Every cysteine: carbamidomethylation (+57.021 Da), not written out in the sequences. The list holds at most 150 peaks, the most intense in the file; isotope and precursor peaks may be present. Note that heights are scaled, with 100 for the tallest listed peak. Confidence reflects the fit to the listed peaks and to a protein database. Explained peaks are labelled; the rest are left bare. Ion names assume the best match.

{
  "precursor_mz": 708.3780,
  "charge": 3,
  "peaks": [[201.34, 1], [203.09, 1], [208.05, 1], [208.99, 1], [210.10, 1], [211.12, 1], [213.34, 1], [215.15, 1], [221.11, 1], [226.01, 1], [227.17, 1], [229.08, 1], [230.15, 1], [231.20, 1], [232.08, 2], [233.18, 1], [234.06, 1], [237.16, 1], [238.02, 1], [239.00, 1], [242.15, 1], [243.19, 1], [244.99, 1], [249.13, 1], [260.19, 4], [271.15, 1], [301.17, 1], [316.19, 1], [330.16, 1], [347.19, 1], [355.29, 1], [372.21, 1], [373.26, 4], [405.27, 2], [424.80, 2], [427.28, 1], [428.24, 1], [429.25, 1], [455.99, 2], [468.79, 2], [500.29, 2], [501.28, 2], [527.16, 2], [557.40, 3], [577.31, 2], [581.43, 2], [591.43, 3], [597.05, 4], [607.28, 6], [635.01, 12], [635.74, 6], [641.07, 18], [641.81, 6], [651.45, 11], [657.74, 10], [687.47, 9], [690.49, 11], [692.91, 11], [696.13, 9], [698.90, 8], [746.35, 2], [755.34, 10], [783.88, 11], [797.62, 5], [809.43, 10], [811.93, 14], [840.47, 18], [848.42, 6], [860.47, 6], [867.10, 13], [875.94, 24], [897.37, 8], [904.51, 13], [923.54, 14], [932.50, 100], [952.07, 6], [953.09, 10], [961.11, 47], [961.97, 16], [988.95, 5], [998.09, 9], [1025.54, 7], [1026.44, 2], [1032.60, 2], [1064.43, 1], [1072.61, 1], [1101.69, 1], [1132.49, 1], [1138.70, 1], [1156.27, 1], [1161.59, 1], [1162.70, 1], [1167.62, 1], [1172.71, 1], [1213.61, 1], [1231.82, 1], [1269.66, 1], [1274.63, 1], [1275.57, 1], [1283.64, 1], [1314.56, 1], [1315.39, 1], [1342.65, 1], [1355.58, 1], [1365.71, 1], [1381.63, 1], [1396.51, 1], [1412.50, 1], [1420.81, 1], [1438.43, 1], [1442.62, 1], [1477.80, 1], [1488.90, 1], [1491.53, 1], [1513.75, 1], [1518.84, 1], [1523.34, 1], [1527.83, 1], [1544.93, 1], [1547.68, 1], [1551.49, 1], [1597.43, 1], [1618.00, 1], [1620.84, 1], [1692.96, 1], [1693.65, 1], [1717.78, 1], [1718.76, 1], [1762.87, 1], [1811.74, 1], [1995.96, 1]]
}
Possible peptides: not identified
Observed mass: 2122.112 Da

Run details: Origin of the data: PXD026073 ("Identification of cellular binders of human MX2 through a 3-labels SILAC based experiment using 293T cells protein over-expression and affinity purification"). Biological source: Homo sapiens. The digest was prepared with trypsin. Acquisition instrument: LTQ Orbitrap Velos. Fragments were measured at unit resolution, so match them within 0.5 m/z.